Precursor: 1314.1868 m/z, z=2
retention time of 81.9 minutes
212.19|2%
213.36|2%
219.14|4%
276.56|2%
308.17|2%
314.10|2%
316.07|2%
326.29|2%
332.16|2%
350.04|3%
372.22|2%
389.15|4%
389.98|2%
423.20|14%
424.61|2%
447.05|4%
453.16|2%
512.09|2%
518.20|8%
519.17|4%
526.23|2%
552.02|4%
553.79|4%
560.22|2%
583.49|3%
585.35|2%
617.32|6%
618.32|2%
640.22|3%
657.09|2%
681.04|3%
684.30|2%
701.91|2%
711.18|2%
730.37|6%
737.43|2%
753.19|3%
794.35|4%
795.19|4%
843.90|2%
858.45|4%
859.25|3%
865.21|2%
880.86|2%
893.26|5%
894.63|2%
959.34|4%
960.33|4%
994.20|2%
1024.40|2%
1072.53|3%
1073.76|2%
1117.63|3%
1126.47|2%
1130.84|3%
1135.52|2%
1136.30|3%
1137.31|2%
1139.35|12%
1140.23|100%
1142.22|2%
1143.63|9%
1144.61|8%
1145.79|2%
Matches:
  MSMPPLDEELVLEALTQLVELEK [0.99]
Modifications: none
Chemical formula: C116H195N25O39S2
Theoretical neutral mass: 2626.3485 Da
Precursor mass error: +4.0 ppm
Matched intensity: 23%
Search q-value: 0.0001
Protein: Branched-chain-amino-acid transaminase 1 (ilvE, O31461)
Position in protein: 102-124
Order not fixed by the main ion series: M1-S2, P5-E13, L21-K23
Assigned peaks: 389.15 -> y3; 518.20 -> y4; 617.32 -> y5; 730.37 -> y6; 858.45 -> y7; 959.34 -> y8; 1072.53 -> y9; 1143.63 -> y10; 1139.35 -> y20++; 219.14 -> b2; 350.04 -> b3; 447.05 -> b4; 332.16 -> b3-H2O; 526.23 -> b5-H2O; 618.32 -> y5 13C

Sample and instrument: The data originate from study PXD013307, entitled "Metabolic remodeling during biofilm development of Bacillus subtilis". Derived from Bacillus subtilis subsp. subtilis NCIB 3610 = ATCC 6051 = DSM 10. Recorded for this sample: strain: NCIB 3610; material: pellicle biofilm cells; time: 28 h. The protease here was trypsin. Peptide fragmentation: HCD. Low-resolution MS/MS; allow 0.5 m/z on fragment masses.